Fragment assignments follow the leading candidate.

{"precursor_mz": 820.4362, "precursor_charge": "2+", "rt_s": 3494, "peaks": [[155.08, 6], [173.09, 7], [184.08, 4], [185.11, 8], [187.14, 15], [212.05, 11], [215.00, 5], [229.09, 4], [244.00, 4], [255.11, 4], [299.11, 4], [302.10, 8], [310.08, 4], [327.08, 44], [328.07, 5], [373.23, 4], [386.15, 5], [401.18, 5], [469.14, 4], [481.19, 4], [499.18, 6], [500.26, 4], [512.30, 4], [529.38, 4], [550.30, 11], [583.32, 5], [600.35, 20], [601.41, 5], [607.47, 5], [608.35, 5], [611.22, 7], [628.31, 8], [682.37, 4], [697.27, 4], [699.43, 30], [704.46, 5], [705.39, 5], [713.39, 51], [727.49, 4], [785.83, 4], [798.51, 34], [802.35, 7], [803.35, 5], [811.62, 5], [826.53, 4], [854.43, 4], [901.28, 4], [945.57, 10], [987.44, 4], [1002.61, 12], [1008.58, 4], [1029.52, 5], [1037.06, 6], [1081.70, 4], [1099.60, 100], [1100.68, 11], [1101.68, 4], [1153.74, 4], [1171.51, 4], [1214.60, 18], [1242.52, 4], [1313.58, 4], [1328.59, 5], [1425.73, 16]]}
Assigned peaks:
185.11: y1 +R(+10)
299.11: y2 +N
386.15: y3 +S
499.18: y4 +L
600.35: y5 +T
699.43: y6 +V
798.51: y7 +V
945.57: y8 +F
1002.61: y9 +G
1099.60: y10 +P
550.30: y10^2+
1214.60: y11 +D
1328.59: y12 +N
1425.73: y13 +P
713.39: y13^2+
215.00: b2 +TI
481.19: y4-18
583.32: y5-17
682.37: y6-17
1081.70: y10-18
187.14: a2
811.62: prec-18^2+
601.41: y5 isotope
1100.68: y10 isotope
Proposed sequence: TIPNDPGFVVTLSNR(+10)
Est. probability: 99%
Runners-up: none
Chemical formula: C66[13C]6H116N16[15N]4O23; Monoisotopic mass: 1638.8605 Da; Precursor mass error: -1.6 ppm; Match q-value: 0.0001; From protein: Ubiquitin carboxyl-terminal hydrolase 7 (USP7, Q93009); Stretches of unproven order: T1-I2

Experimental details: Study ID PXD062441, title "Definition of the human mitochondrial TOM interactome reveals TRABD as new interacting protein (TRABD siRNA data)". Biological source: Homo sapiens. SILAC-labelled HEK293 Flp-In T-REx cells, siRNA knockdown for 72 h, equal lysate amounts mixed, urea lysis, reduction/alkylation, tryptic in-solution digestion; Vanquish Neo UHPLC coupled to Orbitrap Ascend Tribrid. Experimental condition: strain: HEK293 Flp-In T-REx; material: whole cell lysate; medium: SILAC DMEM high glucose with 10% dialyzed FBS; time: 72 h after siRNA transfection; silac mix: TRABD siRNA versus non-targeting siRNA. Digestion enzyme: trypsin. Peptides were fragmented with HCD and the spectra were recorded on Orbitrap Ascend. Fragment m/z values are accurate only to about 0.5.